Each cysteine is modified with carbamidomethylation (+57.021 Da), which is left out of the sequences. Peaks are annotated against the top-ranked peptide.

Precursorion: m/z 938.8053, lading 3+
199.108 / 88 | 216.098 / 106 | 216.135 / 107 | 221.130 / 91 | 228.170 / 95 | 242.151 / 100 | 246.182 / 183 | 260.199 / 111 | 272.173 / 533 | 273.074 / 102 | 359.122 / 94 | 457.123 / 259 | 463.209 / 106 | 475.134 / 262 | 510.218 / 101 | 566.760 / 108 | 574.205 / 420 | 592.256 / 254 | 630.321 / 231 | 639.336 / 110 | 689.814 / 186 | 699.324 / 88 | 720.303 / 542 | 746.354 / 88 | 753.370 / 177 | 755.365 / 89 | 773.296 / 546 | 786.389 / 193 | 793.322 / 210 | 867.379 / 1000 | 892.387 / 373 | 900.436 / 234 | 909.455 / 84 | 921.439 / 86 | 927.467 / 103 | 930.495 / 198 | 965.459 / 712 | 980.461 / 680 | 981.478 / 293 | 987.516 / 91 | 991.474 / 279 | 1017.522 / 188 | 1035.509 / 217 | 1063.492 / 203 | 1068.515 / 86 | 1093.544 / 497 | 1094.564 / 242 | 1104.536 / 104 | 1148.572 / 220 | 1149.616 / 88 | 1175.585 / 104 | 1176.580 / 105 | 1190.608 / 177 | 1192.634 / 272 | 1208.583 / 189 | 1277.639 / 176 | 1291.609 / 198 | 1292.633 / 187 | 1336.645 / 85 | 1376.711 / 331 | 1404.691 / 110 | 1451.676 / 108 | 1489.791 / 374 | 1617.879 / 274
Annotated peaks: 246.182 y2 +VK; 639.336 y5 +TYE; 753.370 y6 +N; 965.459 y8 +PD; 1093.544 y9 +K; 1192.634 y10 +V; 510.218 b8^2; 566.760 b9^2 +L; 755.365 b12^2 +YTL; 228.170 y2-18; 1175.585 y10-17; 689.814 b11-18^2; 746.354 b12-18^2; 1176.580 y10-17+i
Call: CKDDVYTHLYTLIVKPDNTYEVK - 90%
Molecular formula: C127H196N30O40S; Theoretical neutral mass: 2813.3946 Da; Precursor mass error: -0.2 ppm; Matched intensity: 20%; Backbone bonds with an ion: 9 of 22; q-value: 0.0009

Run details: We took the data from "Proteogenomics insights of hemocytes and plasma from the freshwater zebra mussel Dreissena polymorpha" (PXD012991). Source species: Dreissena polymorpha. Peptides were produced with trypsin as the protease. Acquired on Q Exactive.